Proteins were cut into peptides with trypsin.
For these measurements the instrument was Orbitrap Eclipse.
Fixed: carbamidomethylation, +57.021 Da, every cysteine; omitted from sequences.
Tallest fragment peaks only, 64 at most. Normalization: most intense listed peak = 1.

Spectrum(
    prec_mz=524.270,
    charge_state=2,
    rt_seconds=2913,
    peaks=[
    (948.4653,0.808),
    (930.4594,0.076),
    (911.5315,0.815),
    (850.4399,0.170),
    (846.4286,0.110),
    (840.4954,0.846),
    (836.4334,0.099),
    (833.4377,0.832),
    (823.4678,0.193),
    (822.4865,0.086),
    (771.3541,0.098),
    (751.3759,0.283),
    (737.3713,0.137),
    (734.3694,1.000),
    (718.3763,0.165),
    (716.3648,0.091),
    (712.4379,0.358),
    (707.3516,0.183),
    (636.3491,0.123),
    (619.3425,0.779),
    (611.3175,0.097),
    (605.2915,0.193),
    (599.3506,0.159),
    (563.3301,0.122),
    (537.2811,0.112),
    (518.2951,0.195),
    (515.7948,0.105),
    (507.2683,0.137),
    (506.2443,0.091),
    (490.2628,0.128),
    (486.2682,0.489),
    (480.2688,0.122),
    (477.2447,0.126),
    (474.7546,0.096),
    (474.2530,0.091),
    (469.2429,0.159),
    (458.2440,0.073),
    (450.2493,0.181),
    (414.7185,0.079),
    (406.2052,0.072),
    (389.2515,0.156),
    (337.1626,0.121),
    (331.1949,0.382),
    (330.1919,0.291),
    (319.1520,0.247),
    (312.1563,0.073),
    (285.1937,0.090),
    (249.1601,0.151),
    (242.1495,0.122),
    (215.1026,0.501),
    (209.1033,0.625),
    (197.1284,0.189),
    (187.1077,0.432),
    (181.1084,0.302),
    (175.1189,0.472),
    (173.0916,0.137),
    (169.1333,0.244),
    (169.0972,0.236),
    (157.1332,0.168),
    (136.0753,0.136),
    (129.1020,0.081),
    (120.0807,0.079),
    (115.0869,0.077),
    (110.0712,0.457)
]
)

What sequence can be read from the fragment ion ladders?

A precursor at m/z 524.270 with charge 2+ means a neutral mass of 1046.525 Da.

We read the y series from the C-terminus, starting from water plus a proton (19.018):
y1 175.1189: +156.1011 = R
y3 389.2515: +214.1326 = possibly L/I + T
y4 518.2951: +129.0436 = E
y5 619.3425: +101.0474 = T
y6 734.3694: +115.0269 = D
y7 833.4377: +99.0683 = V
y8 948.4653: +115.0276 = D
Last y ion to MH+: 99.07 = V

Sequence with mass gaps: VDVDTE[214.1326]R.

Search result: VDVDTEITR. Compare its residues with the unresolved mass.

- IT: calculated 214.132, observed 214.1326
The whole peptide comes to 1046.524 Da, against 1046.525 measured.

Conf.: confident, 99%
Fragment ions:
| m/z | ion |
|---|---|
| 175.1189 | y1 |
| 187.1077 | a2 |
| 215.1026 | b2 |
| 389.2515 | y3 |
| 518.2951 | y4 |
| 619.3425 | y5 |
| 716.3648 | y6-18 |
| 734.3694 | y6 |
| 833.4377 | y7 |
| 930.4594 | y8-18 |
| 948.4653 | y8 |
Likely interfering peptide: HAQLIPVDR, 2+, precursor 524.80. Ions: b2 209.1033, b3 337.1626, b4 450.2493, y4 486.2682, b5 563.3301, y5 599.3506, y6 712.4379, y7 840.4954, y8 911.5315